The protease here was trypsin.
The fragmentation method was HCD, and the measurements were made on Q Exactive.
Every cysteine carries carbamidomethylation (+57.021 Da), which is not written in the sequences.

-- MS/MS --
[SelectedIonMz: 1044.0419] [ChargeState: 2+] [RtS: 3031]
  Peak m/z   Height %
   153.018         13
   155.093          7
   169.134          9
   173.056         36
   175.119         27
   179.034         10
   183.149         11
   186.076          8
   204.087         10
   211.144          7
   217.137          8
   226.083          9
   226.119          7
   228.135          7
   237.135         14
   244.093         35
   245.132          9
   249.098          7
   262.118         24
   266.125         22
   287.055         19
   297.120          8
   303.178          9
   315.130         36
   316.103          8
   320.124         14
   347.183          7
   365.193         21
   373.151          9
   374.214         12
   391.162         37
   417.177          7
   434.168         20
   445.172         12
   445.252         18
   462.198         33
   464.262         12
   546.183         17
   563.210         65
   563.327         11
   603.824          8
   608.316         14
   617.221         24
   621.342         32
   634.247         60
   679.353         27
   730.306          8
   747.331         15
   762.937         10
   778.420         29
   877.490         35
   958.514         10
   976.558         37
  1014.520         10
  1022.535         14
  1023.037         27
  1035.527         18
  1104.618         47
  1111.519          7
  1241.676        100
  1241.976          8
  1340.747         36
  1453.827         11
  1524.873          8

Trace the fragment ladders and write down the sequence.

Neutral mass 2086.069 Da (precursor m/z 1044.0419, 2+).

Reading the y ions from the C-terminus, with water plus a proton (19.018) as the start:
y1 175.119: +156.101 = R
y? 303.178: +128.059 = a gap that fits Q, or A + G (order open)
y? 374.214: +71.036 = A
y? 445.252: +71.038 = A
y? 608.316: +163.064 = Y
y? 679.353: +71.037 = A
y? 778.420: +99.067 = V
y? 877.490: +99.070 = V
y? 976.558: +99.068 = V
y? 1104.618: +128.060 = Q
y? 1241.676: +137.058 = H
y? 1340.747: +99.071 = V
y? 1453.827: +113.080 = L/I
y? 1524.873: +71.046 = A
Difference between MH+ and the last y ion: 562.20 = a gap of unknown composition

b fragments, read from the N-terminus, starting with one proton (1.007):
b? 173.056: +172.049 = a gap that fits D + G (order open)
b? 320.124: +147.068 = F
b? 434.168: +114.044 = N
b? 563.210: +129.042 = E
b? 634.247: +71.037 = A
b? 747.331: +113.084 = L/I
b? 1111.519: +364.188 = a gap of unknown composition

So far the sequence reads [gap 172.049]FNEALVHQVVVAYAA[gap 128.059]R, with masses in place of the unread parts. Each L may be isoleucine.

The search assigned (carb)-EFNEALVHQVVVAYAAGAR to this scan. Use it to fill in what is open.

(carb)-E weighs 172.048, for the gap of 172.049.
GA weighs 128.059, for the gap of 128.059.
Whole peptide: calculated 2086.060 Da, measured 2086.069.

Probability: 90%
Fragment ions: 173.06 = b1 | 175.12 = y1 | 226.08 = int NE-H2O | 228.14 = int QV | 237.14 = int VH | 244.09 = int NE | 262.12 = int FN | 266.13 = int HQ | 297.12 = int NEA-H2O | 303.18 = y3 | 315.13 = int NEA | 320.12 = b2 | 365.19 = int VHQ | 373.15 = int FNE-H2O | 374.21 = y4 | 391.16 = int FNE | 434.17 = b3 | 445.25 = y5 | 462.20 = int FNEA | 464.26 = int VHQV | 546.18 = b4-NH3 | 563.21 = b4 | 608.32 = y6 | 617.22 = b5-NH3 | 621.34 = y12²⁺ | 634.25 = b5 | 679.35 = y7 | 730.31 = b6-NH3 | 747.33 = b6 | 762.94 = y15²⁺ | 778.42 = y8 | 877.49 = y9 | 976.56 = y10 | 1035.53 = parent-NH3²⁺ | 1104.62 = y11 | 1111.52 = b9 | 1241.68 = y12 | 1340.75 = y13 | 1453.83 = y14 | 1524.87 = y15